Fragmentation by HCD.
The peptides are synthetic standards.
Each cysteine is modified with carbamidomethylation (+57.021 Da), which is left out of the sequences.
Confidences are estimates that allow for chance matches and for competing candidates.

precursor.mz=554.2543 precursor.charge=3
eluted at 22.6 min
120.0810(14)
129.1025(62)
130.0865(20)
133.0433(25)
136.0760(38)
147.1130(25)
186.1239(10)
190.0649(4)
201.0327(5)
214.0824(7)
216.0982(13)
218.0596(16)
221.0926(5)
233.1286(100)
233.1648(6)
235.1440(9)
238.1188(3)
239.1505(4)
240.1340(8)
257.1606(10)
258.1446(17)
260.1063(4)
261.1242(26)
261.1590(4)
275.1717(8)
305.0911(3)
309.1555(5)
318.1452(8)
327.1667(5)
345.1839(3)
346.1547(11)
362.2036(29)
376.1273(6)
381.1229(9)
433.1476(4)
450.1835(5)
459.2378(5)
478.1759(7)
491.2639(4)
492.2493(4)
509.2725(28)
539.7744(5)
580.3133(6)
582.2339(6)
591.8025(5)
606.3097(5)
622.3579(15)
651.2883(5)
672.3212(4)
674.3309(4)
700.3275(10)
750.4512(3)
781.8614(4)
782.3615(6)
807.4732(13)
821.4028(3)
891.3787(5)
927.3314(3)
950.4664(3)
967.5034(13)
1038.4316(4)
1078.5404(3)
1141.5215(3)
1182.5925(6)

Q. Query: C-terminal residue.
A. Lysine (K)

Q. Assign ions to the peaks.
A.
- y1+, 147.1130
- y2+, 275.1717
- y3+, 362.2036
- y4+, 509.2725
- y5+, 580.3133
- y10+, 1141.5215
- y11++, 651.2883
- b2+, 261.1242
- y1-H2O+, 129.1025
- y1-NH3+, 130.0865
- y2-H2O+, 257.1606
- y2-NH3+, 258.1446
- y4-H2O+, 491.2639
- y4-NH3+, 492.2493
- a2+, 233.1286
- internal GK, 186.1239
- internal CG-CO, 190.0649
- internal SQ, 216.0982
- internal CG, 218.0596
- internal VC, 260.1063
- internal CGK, 346.1547
- imm(F), 120.0810
- imm(C(cam)), 133.0433
- imm(Y), 136.0760

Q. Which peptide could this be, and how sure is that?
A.
#1 PYVCTDCGKAFSQK, 0.99

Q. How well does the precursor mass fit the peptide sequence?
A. Using the theoretical m/z of 554.2534, one obtains an error of +1.5 ppm.